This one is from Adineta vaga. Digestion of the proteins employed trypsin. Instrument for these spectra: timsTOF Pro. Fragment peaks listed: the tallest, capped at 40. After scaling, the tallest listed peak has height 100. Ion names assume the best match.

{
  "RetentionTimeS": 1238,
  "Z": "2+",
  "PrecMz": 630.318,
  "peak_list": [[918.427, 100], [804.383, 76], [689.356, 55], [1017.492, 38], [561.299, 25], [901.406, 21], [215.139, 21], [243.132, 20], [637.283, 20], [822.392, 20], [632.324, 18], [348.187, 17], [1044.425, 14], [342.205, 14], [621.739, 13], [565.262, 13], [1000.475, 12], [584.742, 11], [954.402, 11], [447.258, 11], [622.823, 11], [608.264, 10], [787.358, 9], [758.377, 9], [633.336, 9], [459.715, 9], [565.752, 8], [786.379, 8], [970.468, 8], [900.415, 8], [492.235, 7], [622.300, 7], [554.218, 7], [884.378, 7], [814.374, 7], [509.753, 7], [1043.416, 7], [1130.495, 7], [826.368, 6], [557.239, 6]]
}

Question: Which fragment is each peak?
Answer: 215.139 [a(2)]; 243.132 [b(2)]; 342.205 [b(3)]; 348.187 [y(3)]; 447.258 [y(4)]; 459.715 [y(9) 2+]; 561.299 [y(5)]; 689.356 [y(7)]; 786.379 [y(8)-H2O]; 787.358 [y(8)-NH3]; 804.383 [y(8)]; 900.415 [y(9)-H2O]; 901.406 [y(9)-NH3]; 918.427 [y(9)]; 1000.475 [y(10)-NH3]; 1017.492 [y(10)]

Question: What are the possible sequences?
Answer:
  ELVNN(+0.98)GANVNSK 99%

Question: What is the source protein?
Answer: Myotrophin (EDS130_LOCUS2950, A0A815L4A5, Adineta ricciae), residues 59 to 70 (other genes whose proteins hold it: 4).

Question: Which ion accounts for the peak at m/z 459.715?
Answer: m/z 459.715 is identified as y(9) 2+, representing the last 9 residues (NNGANVNSK), charge 2+.

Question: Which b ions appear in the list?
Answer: b2 and b3.